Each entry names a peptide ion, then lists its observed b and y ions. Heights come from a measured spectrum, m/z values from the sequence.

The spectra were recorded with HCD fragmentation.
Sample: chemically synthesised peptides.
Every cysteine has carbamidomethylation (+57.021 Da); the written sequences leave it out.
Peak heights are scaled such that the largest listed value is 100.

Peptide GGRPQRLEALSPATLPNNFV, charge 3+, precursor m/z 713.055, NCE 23
118.086 1 y1
248.635 1 b5++
265.155 4 y2
379.198 1 y3
539.809 1 b10++
583.325 4 b11++
590.293 20 y5
667.370 5 b13++
703.377 3 y6
717.894 15 b14++
765.448 5 b7
774.436 100 b15++
879.984 9 b17++
937.006 23 b18++
972.515 1 y9
1010.540 1 b19++

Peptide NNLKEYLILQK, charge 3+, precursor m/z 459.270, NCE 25
147.113 8 y1
194.631 2 y3++
229.093 14 b2
251.173 19 y4++
275.171 16 y2
300.161 1 b5++
307.715 6 y5++
342.177 8 b3
381.693 3 b6++
388.255 80 y3
438.235 2 b7++
470.272 1 b4
501.340 100 y4
517.816 15 y8++
574.358 30 y9++
599.315 11 b5
614.424 22 y5
631.379 24 y10++
762.378 32 b6
777.487 7 y6
875.462 23 b7
906.529 11 y7
988.546 3 b8
1034.625 1 y8

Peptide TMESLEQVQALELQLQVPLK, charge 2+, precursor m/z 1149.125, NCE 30
147.113 15 y1
233.095 16 b2
357.250 100 y3
362.138 12 b3
449.170 12 b4
456.318 23 y4
562.254 9 b5
584.377 11 y5
691.297 9 b6
697.461 13 y6
819.355 8 b7
825.519 21 y7
918.424 22 b8
938.603 13 y8
1046.482 7 b9
1067.646 22 y9
1180.730 19 y10
1251.767 28 y11
1359.646 6 b12
1379.826 40 y12
1478.894 15 y13
1735.995 8 y15

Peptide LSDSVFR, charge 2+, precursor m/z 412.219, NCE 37
175.119 49 y1
201.123 11 b2
322.187 17 y2
403.182 1 b4
421.256 10 y3
508.288 100 y4
623.315 53 y5
710.347 86 y6

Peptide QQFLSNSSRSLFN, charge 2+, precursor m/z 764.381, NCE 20
133.061 18 y1
257.124 44 b2
280.129 83 y2
404.193 27 b3
480.245 7 y4
517.277 16 b4
562.788 14 y10++
624.820 37 b11++
636.346 27 y5
698.354 54 b12++
700.352 14 y12++
718.352 7 b6
723.378 25 y6
810.410 33 y7
924.453 50 y8
1011.485 100 y9
1048.517 12 b9
1124.569 42 y10
1135.549 6 b10
1248.633 27 b11
1271.638 66 y11

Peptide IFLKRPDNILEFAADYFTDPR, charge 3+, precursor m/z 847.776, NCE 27
175.119 4 y1
261.160 4 b2
272.172 100 y2
387.199 2 y3
488.246 2 y4
549.327 2 b9++
635.315 6 y5
670.390 8 b11++
743.924 6 b12++
779.443 6 b13++
798.378 8 y6
814.962 3 b14++
872.475 8 b15++
913.405 8 y7
954.007 3 b16++
984.442 12 y8
1027.541 2 b17++
1055.479 10 y9
1097.647 3 b9
1135.578 21 b19++
1202.548 13 y10
1339.773 5 b11
1486.842 1 b12

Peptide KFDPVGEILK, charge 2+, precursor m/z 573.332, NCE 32
147.113 36 y1
260.197 25 y2
276.171 16 b2
322.674 1 b6++
373.281 15 y3
378.237 7 y7++
387.195 2 b7++
391.198 59 b3
435.750 1 y8++
443.737 1 b8++
488.250 1 b4
500.279 1 b9++
502.324 3 y4
509.284 1 y9++
559.345 19 y5
587.319 4 b5
644.340 2 b6
658.413 4 y6
755.466 100 y7
773.383 18 b7
870.493 41 y8
886.467 19 b8
999.551 8 b9
1017.562 34 y9

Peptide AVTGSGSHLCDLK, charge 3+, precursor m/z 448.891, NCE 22
171.113 15 b2
260.197 12 y2
268.131 1 y4++
272.160 2 b3
329.182 1 b4
375.224 1 y3
393.202 1 y6++
416.214 1 b5
436.718 1 y7++
465.229 1 y8++
508.745 4 y9++
535.254 2 y4
537.256 13 y10++
543.238 1 b11++
587.780 100 y11++
599.780 1 b12++
637.314 2 y12++
648.339 1 y5
785.397 1 y6
872.429 1 y7
929.451 1 y8
1016.483 1 y9
1073.504 1 y10

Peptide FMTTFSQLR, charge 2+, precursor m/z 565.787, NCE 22
175.119 3 y1
279.116 39 b2
288.203 3 y2
325.685 1 y5++
376.208 1 y6++
380.164 12 b3
416.262 4 y3
426.732 9 y7++
481.212 3 b4
492.253 4 y8++
503.294 20 y4
628.280 2 b5
650.362 24 y5
751.410 27 y6
843.371 1 b7
852.457 100 y7
956.455 1 b8
983.498 6 y8

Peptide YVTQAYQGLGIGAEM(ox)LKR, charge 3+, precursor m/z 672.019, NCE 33
175.119 43 y1
263.139 77 b2
410.721 12 y7++
495.774 14 y9++
580.826 29 y11++
644.856 12 y12++
692.376 12 y5
726.387 38 y13++
761.906 50 y14++
763.413 23 y6
820.435 100 y7
876.459 58 y16++
933.519 21 y8
990.540 58 y9
1160.646 37 y11
1288.704 14 y12

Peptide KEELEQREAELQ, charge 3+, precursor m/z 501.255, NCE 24
147.076 77 y1
258.145 1 b2
260.160 14 y2
315.161 1 b5++
379.190 1 b6++
387.187 1 b3
389.203 1 y3
437.225 2 y7++
457.241 1 b7++
460.240 1 y4
500.271 1 b4
501.746 1 y8++
521.762 2 b8++
557.280 11 b9++
558.288 1 y9++
621.802 99 b10++
622.810 11 y10++
629.314 1 b5
678.344 100 b11++
745.384 1 y6
757.373 1 b6
873.442 1 y7
1242.596 1 b10

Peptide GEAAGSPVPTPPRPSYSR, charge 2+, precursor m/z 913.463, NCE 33
175.119 34 y1
187.071 14 b2
258.108 20 b3
329.146 4 b4
473.199 16 b6
579.307 34 y10++
609.299 28 y5
669.320 19 b8
677.367 52 y12++
720.883 17 y13++
749.394 13 y14++
820.431 100 y16++
867.421 6 b10
959.506 21 y8
1157.606 20 y10
1217.627 13 b13
1353.727 4 y12
1651.807 5 b17

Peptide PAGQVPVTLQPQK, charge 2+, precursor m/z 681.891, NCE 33
147.113 10 y1
169.097 25 b2
226.119 38 b3
275.171 4 y2
354.177 97 b4
372.224 71 y3
453.246 40 b5
455.771 5 y8++
500.283 8 y4
613.367 6 y5
649.367 3 b7
714.414 12 y6
750.414 3 b8
813.483 3 y7
910.536 100 y8
991.557 4 b10
1009.604 9 y9
1194.684 12 y11
1265.721 5 y12

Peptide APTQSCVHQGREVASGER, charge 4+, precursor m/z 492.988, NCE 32
169.097 17 b2
175.119 15 y1
409.206 9 y11+++
448.215 5 y4
480.746 19 y9++
495.572 4 y13+++
519.252 11 y5
524.583 38 y14+++
544.776 42 y10++
555.930 11 b16+++
567.269 15 y15+++
600.952 53 y16+++
613.305 51 y11++
633.303 20 y17+++
662.839 19 y12++
742.855 13 y13++
747.363 4 y7
786.371 100 y14++
850.400 9 y15++
900.924 9 y16++